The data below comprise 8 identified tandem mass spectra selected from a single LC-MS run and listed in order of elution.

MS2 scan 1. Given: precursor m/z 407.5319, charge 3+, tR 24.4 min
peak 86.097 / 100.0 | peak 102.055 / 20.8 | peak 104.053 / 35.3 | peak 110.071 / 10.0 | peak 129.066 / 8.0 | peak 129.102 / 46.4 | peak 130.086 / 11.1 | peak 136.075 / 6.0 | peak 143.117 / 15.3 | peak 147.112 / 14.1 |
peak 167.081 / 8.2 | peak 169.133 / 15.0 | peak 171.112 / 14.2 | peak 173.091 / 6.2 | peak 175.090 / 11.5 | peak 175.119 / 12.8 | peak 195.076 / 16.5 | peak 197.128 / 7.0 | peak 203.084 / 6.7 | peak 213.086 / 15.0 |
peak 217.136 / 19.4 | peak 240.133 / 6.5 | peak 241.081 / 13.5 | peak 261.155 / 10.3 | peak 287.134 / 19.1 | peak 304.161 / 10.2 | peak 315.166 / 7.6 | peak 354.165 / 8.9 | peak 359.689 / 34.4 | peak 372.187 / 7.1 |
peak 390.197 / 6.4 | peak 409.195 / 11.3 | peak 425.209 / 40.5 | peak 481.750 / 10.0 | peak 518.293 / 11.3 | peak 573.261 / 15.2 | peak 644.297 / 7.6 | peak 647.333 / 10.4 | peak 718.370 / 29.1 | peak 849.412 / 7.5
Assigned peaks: 147.112 [y1], 261.155 [y2], 390.197 [y3], 518.293 [y4], 647.333 [y5], 718.370 [y6], 359.689 [y6^2], 849.412 [y7], 425.209 [y7^2], 481.750 [y8^2], 129.102 [y1-H2O], 130.086 [y1-NH3], 372.187 [y3-H2O], 315.166 [y5-H2O^2], 241.081 [b2-H2O], 354.165 [b3-H2O], 102.055 [a1], 175.090 [int MA-CO], 203.084 [int MA], 86.097 [imm L/I], 104.053 [imm M]
First choice: EEIMAEKENK (prob. 99%)
Protein: Probable ATP-dependent RNA helicase DDX17 (DDX17, Q92841) | Position in protein: 411-420 | Species: Homo sapiens | Neutral mass: 1219.574 Da

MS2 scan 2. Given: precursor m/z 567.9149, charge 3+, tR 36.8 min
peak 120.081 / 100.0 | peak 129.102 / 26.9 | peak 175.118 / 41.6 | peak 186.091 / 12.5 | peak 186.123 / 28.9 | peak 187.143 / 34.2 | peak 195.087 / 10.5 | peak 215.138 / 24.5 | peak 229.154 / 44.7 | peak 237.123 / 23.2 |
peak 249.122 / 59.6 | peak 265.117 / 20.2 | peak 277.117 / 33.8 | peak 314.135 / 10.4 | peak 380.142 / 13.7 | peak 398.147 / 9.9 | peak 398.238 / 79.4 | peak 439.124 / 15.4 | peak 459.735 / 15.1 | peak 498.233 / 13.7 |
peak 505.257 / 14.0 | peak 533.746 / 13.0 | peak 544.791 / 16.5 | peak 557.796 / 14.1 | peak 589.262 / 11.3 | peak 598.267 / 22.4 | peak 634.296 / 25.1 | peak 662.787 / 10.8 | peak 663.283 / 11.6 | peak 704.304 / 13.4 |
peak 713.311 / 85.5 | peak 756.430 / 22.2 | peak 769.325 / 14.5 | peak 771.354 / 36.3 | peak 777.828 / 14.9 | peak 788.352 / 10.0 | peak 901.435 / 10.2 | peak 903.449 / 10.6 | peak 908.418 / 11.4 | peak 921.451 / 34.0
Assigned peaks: 175.118 [y1], 505.257 [y4], 634.296 [y5], 771.354 [y6], 908.418 [y7], 533.746 [y9^2], 598.267 [y10^2], 662.787 [y11^2], 713.311 [y12^2], 777.828 [y13^2], 277.117 [b2], 589.262 [y10-H2O^2], 704.304 [y12-H2O^2], 769.325 [y13-NH3^2], 249.122 [a2], 120.081 [imm F], 663.283 [y11^2 isotope]
First choice: FETEEASHHEAC(cam)VR (prob. 99%)
Protein: Septin-8 (SEPTIN8, Q92599) | Position in protein: 69-82 | Species: Homo sapiens | Neutral mass: 1700.723 Da

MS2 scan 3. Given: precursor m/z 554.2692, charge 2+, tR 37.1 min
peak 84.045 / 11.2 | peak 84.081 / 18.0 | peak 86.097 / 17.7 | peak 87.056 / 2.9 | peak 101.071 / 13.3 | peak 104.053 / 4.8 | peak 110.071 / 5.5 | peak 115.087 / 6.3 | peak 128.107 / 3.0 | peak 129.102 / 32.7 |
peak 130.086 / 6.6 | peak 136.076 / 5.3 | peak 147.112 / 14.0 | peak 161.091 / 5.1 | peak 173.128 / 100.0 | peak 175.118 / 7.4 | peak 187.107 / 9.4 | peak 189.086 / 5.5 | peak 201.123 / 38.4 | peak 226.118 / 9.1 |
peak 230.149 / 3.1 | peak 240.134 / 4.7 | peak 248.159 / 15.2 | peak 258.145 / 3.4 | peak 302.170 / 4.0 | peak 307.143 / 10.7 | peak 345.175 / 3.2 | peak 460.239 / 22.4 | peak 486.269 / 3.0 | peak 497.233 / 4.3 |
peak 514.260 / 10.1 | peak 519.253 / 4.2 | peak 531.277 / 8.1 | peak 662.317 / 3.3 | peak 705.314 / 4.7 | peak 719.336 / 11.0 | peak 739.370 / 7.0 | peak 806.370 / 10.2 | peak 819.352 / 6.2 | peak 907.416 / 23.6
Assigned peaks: 147.112 [y1], 248.159 [y2], 460.239 [y4], 531.277 [y5], 662.317 [y6], 719.336 [y7], 806.370 [y8], 907.416 [y9], 201.123 [b2], 302.170 [b3], 129.102 [y1-H2O], 130.086 [y1-NH3], 230.149 [y2-H2O], 345.175 [y3-H2O], 173.128 [a2], 161.091 [int TS-CO], 189.086 [int TS], 84.081 [imm K-NH3], 104.053 [imm M]
First choice: TVTSGMAPDTK (prob. 99%)
Protein: Dynamin-like GTPase OPA1, mitochondrial (OPA1, O60313) | Position in protein: 405-415 | Species: Homo sapiens | Neutral mass: 1106.524 Da
Probable co-eluting peptide: KGDNVPQVNGENTER [z=3] - 175.118 [y1], 514.260 [b5], 519.253 [y4], 705.314 [y6], 739.370 [b7], 819.352 [y7]

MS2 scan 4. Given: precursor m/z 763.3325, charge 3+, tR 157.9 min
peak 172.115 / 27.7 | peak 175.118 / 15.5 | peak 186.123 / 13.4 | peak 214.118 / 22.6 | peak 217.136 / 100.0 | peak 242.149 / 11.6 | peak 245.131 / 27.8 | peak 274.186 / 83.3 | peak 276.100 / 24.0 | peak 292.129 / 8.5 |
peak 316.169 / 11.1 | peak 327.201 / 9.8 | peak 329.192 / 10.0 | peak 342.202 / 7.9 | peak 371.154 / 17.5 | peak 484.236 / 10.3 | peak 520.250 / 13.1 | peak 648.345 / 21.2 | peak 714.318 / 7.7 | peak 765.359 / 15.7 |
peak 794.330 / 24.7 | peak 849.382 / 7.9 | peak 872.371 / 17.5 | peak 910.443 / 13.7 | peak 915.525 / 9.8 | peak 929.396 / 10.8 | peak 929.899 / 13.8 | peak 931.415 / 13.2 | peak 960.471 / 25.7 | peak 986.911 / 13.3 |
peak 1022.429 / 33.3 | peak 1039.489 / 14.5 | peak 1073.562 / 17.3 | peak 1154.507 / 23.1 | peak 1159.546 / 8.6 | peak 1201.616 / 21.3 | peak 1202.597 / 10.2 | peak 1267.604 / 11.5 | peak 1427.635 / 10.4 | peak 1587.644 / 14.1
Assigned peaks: 175.118 [y1], 274.186 [y2], 520.250 [y4], 648.345 [y5], 910.443 [y7], 1039.489 [y8], 1154.507 [y9], 1267.604 [y10], 1427.635 [y11], 714.318 [y11^2], 1587.644 [y12], 794.330 [y12^2], 872.371 [y14^2], 929.396 [y15^2], 986.911 [y16^2], 1022.429 [y17^2], 245.131 [b2], 316.169 [b3], 217.136 [a2], 929.899 [y15^2 isotope]
First choice: MLADNGVC(cam)C(cam)IDEFDKMDVR (prob. 99%)
Protein: DNA replication licensing factor MCM6 (MCM6, Q14566) | Position in protein: 450-468 | Species: Homo sapiens | Neutral mass: 2286.976 Da

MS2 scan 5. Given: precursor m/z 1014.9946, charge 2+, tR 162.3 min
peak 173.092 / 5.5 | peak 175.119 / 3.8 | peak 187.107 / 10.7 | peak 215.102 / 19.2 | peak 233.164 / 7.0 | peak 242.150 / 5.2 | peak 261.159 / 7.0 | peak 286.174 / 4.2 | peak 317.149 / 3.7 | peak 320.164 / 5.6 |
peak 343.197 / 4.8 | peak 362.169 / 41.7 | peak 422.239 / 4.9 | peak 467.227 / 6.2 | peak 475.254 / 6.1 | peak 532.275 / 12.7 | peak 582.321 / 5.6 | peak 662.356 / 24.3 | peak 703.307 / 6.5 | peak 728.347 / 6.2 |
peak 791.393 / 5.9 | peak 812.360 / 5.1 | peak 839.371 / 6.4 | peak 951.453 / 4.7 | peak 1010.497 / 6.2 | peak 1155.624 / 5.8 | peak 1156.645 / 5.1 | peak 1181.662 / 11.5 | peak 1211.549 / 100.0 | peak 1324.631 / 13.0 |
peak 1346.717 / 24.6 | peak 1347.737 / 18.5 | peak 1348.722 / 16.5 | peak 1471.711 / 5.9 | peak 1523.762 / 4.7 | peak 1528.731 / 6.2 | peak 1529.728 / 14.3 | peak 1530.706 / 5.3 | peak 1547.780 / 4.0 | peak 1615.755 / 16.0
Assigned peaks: 175.119 [y1], 662.356 [y5], 791.393 [y6], 951.453 [y7], 1211.549 [y9], 1324.631 [y10], 1471.711 [y11], 1528.731 [y12], 1615.755 [y13], 173.092 [b2], 286.174 [b3], 233.164 [int FL-CO], 242.150 [int LQ], 261.159 [int FL]
First choice: TALQSGFLPYC(cam)EPVYQR (prob. 99%)
Neutral mass: 2027.975 Da

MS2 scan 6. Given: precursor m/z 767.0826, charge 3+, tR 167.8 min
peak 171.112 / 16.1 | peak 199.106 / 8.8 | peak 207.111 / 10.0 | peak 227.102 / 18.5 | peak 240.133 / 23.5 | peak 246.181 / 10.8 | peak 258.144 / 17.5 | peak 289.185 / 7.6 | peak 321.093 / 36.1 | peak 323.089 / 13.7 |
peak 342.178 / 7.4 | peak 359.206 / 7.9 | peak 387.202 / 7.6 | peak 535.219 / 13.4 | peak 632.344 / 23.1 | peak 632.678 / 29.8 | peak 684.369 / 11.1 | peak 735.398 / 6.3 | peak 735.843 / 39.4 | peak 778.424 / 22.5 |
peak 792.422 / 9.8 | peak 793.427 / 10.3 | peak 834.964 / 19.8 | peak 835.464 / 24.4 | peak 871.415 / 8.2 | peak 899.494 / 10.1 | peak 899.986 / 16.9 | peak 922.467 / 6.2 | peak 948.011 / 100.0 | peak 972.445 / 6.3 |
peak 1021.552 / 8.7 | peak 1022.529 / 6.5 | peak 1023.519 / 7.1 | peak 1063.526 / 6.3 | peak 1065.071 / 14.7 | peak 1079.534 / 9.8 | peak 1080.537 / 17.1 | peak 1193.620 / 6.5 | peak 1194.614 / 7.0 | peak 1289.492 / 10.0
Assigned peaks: 289.185 [y3], 778.424 [y15^2], 834.964 [y16^2], 899.494 [y17^2], 948.011 [y18^2], 1021.552 [y19^2], 1065.071 [y20^2], 171.112 [b2], 258.144 [b3], 240.133 [b3-H2O], 387.202 [b4-H2O], 199.106 [int PE-CO], 227.102 [int PE], 684.369 [int PEISTR], 835.464 [y16^2 isotope]
First choice: GISFPEISTRPPLGSTELQAAK (prob. 90%)
Protein: Lamina-associated polypeptide 2, isoform alpha (TMPO, P42166) | Position in protein: 221-242 | Species: Homo sapiens | Neutral mass: 2298.226 Da

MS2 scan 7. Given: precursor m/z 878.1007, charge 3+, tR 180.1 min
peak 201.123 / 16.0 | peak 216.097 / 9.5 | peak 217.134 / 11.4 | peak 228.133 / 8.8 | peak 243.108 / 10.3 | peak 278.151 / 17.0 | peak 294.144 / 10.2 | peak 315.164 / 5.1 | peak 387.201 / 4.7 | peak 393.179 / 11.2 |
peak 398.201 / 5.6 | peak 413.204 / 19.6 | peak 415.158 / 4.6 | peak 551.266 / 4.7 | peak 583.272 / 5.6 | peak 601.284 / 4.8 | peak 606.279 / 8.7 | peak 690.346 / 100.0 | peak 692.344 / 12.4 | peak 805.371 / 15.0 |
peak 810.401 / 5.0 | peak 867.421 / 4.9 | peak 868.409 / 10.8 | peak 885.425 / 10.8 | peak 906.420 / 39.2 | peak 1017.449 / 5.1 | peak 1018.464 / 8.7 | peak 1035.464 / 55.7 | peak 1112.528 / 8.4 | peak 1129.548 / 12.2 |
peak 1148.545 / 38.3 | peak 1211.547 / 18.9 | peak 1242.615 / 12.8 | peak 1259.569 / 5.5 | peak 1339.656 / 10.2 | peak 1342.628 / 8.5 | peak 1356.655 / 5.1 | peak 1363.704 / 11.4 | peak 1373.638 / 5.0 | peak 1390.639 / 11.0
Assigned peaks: 278.151 [y2], 393.179 [y3], 690.346 [y6], 805.371 [y7], 906.420 [y8], 1035.464 [y9], 1148.545 [y10], 1390.639 [y12], 601.284 [b5], 885.425 [b8], 1129.548 [b10], 1242.615 [b11], 1356.655 [b12], 1017.449 [y9-H2O], 1259.569 [y11-NH3], 1373.638 [y12-NH3], 583.272 [b5-H2O], 810.401 [b7-H2O], 867.421 [b8-H2O], 868.409 [b8-NH3], 1112.528 [b10-NH3], 1339.656 [b12-NH3], 201.123 [a2], 228.133 [int LN], 243.108 [int NQ], 413.204 [int DPSL]
First choice: EVKEDLNGPFLNQLETDPSLDMK (prob. 99%)
Protein: Serine/arginine repetitive matrix protein 2 (SRRM2, Q9UQ35) | Position in protein: 1350-1372 | Species: Homo sapiens | Neutral mass: 2631.280 Da

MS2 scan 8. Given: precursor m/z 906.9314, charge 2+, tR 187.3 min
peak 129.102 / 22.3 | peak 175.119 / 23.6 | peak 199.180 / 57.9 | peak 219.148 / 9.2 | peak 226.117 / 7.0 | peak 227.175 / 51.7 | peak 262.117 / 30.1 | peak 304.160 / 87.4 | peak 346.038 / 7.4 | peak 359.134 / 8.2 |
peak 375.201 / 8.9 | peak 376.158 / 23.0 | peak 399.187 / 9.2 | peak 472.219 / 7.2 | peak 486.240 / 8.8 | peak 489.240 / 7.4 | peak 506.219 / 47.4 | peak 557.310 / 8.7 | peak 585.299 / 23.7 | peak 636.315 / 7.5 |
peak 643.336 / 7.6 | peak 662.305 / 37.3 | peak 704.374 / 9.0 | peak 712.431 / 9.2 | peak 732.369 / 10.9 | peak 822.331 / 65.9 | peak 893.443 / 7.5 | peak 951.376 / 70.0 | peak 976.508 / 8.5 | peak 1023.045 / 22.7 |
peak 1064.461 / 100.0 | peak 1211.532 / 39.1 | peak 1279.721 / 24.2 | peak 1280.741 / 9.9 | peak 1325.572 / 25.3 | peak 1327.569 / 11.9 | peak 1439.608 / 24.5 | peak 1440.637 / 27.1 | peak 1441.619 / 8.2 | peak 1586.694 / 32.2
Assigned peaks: 175.119 [y1], 304.160 [y2], 506.219 [y4], 662.305 [y6], 822.331 [y7], 951.376 [y8], 1064.461 [y9], 1211.532 [y10], 1325.572 [y11], 1439.608 [y12], 1586.694 [y13], 227.175 [b2], 585.299 [b5-NH3], 732.369 [b6-NH3], 199.180 [a2], 262.117 [int FN], 375.201 [int IFN], 376.158 [int FNN], 489.240 [int IFNN]
First choice: LIFNNFLEC(cam)GVSDER (prob. 99%)
Protein: Telomere-associated protein RIF1 (RIF1, Q5UIP0) | Position in protein: 588-602 | Species: Homo sapiens | Neutral mass: 1811.848 Da

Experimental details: Taxonomy: Homo sapiens. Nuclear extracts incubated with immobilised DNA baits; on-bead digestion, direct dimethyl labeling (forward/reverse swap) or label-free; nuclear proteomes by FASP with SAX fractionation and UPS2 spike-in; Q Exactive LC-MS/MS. Sample conditions: strain: K562; treatment: none (nuclear proteome); extract: nuclear extract, FASP digest; method: label-free, UPS2 spike-in. For these spectra the fragmentation method was HCD.